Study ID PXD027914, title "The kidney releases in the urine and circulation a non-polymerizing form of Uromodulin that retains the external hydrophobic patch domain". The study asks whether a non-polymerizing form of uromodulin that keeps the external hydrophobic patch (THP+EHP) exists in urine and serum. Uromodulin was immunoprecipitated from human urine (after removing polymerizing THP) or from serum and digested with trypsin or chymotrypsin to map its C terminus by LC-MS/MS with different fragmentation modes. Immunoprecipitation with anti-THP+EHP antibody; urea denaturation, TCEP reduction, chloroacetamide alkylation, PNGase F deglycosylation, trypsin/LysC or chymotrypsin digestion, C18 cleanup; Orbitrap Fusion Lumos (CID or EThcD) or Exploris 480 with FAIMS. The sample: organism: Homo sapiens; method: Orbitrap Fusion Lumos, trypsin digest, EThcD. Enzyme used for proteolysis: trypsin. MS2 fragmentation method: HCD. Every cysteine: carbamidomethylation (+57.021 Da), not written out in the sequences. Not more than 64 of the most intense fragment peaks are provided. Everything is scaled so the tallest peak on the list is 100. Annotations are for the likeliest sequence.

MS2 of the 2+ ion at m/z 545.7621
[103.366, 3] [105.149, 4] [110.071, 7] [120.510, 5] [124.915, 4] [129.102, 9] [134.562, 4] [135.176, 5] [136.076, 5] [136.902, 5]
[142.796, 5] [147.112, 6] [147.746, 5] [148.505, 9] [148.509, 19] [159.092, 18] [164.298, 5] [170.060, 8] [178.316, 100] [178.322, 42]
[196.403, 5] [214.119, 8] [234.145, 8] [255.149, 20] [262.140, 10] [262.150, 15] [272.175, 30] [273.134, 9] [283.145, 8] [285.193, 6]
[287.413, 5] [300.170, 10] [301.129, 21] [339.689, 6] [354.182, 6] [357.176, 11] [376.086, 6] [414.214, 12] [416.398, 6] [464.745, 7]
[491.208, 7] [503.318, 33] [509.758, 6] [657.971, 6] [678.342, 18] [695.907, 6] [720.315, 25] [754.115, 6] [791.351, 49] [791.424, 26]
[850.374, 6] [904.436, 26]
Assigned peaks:
| m/z | ion |
|---|---|
| 147.112 | y1 +K |
| 262.140 | y2 +D |
| 491.208 | y4 +ND |
| 720.315 | y6 +TQ |
| 791.351 | y7 +A |
| 904.436 | y8 +L |
| 300.170 | b2 +WL |
| 129.102 | y1-H2O |
| 301.129 | y5-H2O++ |
| 272.175 | a2 |
| 159.092 | imm. W |
Plausible peptides:
- WLATQNDDK | 99%
Modifications: none | Formula: C47H71N13O17 | Theoretical neutral mass: 1089.5091 Da | Bond coverage: 6 of 8 | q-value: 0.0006 | Residues whose order the peaks leave open: T4-Q5, N6-D7